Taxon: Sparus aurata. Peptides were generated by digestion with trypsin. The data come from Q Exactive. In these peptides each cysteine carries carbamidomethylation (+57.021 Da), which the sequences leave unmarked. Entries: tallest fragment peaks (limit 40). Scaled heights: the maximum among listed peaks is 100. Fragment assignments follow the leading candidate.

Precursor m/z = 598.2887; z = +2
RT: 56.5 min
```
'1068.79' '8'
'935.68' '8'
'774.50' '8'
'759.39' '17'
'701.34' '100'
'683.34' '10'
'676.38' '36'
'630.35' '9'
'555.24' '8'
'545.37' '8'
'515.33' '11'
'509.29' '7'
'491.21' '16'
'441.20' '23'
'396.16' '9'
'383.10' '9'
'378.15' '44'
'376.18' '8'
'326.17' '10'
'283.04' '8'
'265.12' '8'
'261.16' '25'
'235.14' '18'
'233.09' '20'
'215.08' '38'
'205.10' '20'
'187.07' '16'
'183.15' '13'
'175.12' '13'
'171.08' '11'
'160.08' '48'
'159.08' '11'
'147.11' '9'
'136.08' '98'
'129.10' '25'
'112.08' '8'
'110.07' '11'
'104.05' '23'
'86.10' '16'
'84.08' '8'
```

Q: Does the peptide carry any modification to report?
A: None.

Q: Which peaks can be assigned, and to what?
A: 701.34 is y6; 136.08 is immonium Y; 378.15 is b3-H2O; 215.08 is b2-H2O; 261.16 is y2; 129.10 is y1-H2O; 104.05 is immonium M; 441.20 is PLDD internal; 205.10 is a2; 233.09 is b2; 491.21 is y4; 86.10 is immonium L/I; 326.17 is PLD internal; 683.34 is y6-H2O; 396.16 is b3; 147.11 is y1; 265.12 is TY internal; 84.08 is immonium K-NH3; 376.18 is y3; 555.24 is PLDDN internal

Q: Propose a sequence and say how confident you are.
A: {"MTYVPLDDNK": 0.99}